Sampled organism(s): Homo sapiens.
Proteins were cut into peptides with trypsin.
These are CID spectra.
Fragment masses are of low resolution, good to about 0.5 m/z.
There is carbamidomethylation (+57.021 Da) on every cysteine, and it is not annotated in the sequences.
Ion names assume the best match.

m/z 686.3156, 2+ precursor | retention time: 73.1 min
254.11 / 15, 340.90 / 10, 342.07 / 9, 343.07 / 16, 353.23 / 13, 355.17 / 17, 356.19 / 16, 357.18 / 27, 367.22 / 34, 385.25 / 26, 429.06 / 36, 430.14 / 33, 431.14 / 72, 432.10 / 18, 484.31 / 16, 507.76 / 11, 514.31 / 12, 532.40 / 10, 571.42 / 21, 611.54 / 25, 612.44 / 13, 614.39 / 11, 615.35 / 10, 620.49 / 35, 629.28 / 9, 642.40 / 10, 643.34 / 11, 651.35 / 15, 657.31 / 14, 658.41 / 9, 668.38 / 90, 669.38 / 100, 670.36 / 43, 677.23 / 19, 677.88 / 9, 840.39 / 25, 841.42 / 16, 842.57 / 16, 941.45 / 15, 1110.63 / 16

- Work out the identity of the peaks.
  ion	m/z
y3-H2O	357.18
b4	431.14
b4 iso1	432.10
b5-H2O	514.31
b5	532.40
y10++	571.42
b11++	620.49
b6	629.28
precursor-H2O++	677.23
y7	840.39
y7 iso1	841.42
y8	941.45
b10	1110.63

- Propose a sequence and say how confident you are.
  TESLTPHCALEN
Conf.: 99%

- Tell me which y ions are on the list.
  y7, y8 and y10.

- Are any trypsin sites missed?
  The peptide contains none.

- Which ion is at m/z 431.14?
  The signal at m/z 431.14 is annotated b4: the first 4 residues (TESL), charge 1+.

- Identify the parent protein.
  Somatomedin-B and thrombospondin type-1 domain-containing protein (SBSPON, Q8IVN8), residues 174 to 185.